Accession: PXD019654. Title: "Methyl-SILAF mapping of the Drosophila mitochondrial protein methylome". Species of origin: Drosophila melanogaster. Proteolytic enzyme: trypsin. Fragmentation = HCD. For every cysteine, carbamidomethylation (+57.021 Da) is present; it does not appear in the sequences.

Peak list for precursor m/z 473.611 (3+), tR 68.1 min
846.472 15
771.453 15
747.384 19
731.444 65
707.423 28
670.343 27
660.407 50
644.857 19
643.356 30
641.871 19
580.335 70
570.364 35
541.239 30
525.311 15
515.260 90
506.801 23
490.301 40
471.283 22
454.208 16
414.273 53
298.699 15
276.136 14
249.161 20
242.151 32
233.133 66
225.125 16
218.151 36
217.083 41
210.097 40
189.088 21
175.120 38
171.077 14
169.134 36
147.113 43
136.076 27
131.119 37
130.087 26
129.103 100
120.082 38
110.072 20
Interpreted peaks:
y1 +K: 147.11
y2 +A: 218.15
y4 +PV: 414.27
y6 +GV: 570.36
y7 +H: 707.42
y11²⁺: 525.31
b2 +IQ: 242.15
y1-H2O: 129.10
y1-NH3: 130.09
y12-H2O²⁺: 580.34
y13-NH3²⁺: 644.86
b2-NH3: 225.13
immonium H: 110.07
Putative peptide: IQQAASLHGVPVAK
P(correct): 0.99
PTMs: none
Explained intensity: 36%
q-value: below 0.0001
Source protein: Methionine--tRNA ligase, mitochondrial (MetRS-m, Q9VFL5)
Protein positions: 73-86
Protein's organism: Drosophila melanogaster
Residues whose order the peaks leave open: I1-Q2, A4-L7, G9-V10, P11-V12